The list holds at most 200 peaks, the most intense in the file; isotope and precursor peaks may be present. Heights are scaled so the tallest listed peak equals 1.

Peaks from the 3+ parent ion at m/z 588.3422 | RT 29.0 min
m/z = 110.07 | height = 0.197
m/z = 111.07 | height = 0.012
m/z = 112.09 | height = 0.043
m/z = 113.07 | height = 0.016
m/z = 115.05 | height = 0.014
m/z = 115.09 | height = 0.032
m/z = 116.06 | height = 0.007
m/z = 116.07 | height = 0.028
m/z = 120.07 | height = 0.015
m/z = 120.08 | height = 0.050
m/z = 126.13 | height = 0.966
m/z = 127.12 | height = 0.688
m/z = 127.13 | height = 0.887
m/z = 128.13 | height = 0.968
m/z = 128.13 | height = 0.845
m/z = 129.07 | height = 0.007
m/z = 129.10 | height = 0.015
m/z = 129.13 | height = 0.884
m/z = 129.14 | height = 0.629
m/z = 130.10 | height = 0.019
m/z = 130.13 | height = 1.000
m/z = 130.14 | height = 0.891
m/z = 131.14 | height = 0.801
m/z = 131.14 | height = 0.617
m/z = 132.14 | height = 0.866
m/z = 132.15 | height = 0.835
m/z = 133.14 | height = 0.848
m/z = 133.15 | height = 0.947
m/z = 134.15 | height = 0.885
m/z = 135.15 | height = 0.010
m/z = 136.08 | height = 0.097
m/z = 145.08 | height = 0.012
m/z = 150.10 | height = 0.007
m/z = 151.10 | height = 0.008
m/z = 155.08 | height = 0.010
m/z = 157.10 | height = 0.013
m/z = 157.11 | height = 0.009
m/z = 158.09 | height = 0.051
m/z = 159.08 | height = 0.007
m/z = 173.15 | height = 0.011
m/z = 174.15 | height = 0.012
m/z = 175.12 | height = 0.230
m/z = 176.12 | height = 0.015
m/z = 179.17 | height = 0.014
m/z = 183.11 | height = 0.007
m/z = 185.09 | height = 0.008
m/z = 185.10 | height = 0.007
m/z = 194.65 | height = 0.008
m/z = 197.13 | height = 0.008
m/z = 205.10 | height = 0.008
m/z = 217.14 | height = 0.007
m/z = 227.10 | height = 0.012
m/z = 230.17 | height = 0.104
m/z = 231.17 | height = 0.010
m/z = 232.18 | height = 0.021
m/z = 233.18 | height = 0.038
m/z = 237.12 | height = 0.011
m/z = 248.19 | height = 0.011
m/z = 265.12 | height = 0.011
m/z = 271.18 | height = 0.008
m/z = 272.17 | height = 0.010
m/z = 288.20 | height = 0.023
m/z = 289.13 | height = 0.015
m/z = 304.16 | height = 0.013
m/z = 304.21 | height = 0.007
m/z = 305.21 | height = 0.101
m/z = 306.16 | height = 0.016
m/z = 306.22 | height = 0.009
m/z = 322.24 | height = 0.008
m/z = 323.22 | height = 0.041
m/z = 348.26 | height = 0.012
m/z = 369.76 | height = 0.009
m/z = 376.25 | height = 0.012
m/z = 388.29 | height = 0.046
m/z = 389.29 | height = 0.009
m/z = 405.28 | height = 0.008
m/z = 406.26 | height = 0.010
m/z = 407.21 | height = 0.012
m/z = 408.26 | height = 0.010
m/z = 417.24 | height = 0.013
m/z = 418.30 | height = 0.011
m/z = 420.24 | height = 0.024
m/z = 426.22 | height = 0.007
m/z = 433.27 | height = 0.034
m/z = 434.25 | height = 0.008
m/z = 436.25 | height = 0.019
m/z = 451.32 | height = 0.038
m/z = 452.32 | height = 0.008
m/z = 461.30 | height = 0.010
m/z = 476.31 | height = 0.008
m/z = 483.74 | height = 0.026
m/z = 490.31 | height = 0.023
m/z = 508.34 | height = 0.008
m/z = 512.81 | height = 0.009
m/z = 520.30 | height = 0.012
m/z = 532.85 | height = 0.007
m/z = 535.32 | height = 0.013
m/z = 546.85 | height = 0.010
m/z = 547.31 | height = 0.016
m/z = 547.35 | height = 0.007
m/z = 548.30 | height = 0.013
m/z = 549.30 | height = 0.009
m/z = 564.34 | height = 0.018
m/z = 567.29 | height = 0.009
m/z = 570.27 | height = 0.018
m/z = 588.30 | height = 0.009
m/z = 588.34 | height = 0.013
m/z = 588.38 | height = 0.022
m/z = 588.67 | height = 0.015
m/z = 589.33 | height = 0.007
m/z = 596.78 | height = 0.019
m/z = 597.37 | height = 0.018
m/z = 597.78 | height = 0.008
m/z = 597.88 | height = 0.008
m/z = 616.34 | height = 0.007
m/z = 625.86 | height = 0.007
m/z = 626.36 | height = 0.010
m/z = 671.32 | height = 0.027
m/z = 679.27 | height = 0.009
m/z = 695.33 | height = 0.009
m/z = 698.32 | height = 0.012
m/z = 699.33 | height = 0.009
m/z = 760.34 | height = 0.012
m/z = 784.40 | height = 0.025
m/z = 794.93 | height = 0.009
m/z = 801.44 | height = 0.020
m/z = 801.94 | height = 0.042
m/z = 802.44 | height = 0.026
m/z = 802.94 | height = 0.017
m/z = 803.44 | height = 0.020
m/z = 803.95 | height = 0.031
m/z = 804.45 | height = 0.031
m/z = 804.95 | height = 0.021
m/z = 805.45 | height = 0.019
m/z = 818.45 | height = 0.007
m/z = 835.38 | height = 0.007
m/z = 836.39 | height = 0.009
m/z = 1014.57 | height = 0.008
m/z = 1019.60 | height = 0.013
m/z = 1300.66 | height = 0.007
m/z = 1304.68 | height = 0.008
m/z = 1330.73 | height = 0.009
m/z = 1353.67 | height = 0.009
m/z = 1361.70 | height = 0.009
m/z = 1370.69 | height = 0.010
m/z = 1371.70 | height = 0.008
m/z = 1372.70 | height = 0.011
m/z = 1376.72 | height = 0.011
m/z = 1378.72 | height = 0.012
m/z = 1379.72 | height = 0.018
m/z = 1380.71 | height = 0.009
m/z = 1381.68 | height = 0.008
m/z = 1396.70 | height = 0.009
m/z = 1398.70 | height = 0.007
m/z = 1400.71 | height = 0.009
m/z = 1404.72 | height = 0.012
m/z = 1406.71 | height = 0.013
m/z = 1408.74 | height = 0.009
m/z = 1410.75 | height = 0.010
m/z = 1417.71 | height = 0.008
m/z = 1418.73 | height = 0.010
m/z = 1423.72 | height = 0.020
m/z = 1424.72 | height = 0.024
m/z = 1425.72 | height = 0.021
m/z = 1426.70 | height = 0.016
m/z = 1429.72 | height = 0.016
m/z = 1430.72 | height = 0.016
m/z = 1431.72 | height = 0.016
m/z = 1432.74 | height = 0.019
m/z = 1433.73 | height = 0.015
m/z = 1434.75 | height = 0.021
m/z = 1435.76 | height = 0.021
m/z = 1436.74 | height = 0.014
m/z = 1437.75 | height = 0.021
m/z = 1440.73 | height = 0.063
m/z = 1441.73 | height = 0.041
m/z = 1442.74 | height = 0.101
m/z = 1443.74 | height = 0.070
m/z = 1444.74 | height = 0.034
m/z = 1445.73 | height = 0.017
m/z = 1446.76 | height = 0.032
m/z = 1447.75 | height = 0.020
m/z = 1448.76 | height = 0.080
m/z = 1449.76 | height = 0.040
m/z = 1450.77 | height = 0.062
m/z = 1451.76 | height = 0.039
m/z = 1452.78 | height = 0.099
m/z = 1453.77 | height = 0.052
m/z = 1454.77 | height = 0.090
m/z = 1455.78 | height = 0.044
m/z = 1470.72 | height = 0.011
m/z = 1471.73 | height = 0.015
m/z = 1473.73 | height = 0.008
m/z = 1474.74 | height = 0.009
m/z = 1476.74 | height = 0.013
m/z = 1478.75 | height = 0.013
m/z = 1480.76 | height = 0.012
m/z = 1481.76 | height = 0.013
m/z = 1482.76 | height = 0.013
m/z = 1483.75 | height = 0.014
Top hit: (+304.21)-QNK(+304.21)LTYTMR, high, 99%
Modified residues: a TMTpro tag on the N-terminus and a TMTpro tag on K3; Calculated mass: 1762.0057 Da; Precursor error: -0.5 ppm; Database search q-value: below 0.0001; Source protein: U5 small nuclear ribonucleoprotein 40 kDa protein (SNRNP40, Q96DI7); Residues: 224-232; Neutral mass: 1762.005 Da
Identified fragments: 112.09 imm. R-NH3, 126.13 reporter, 127.12 reporter, 127.13 reporter, 128.13 reporter, 128.13 reporter, 129.13 reporter, 129.14 reporter, 130.13 reporter, 130.14 reporter, 131.14 reporter, 131.14 reporter, 132.14 reporter, 132.15 reporter, 133.14 reporter, 133.15 reporter, 134.15 reporter, 135.15 reporter, 136.08 imm. Y, 157.11 y1-H2O, 158.09 y1-NH3, 175.12 y1, 176.12 y1 13C, 289.13 y2-NH3, 305.21 tag ion, 306.16 y2, 306.22 tag ion 13C, 405.28 a1, 407.21 y3, 433.27 b1, 490.31 b3(2+), 546.85 b4(2+), 547.31 b2, 570.27 y4, 588.34 precursor(3+), 588.67 precursor(3+) 13C, 597.37 b5(2+), 597.88 b5(2+) 13C, 671.32 y5, 784.40 y6, 1330.73 y8

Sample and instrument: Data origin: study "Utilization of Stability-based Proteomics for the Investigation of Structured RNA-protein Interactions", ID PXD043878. Sample from Homo sapiens. Recorded for this sample: strain: LNCaP; material: nuclear lysate. Digestion enzyme: trypsin. Acquisition: HCD on Orbitrap Exploris 480.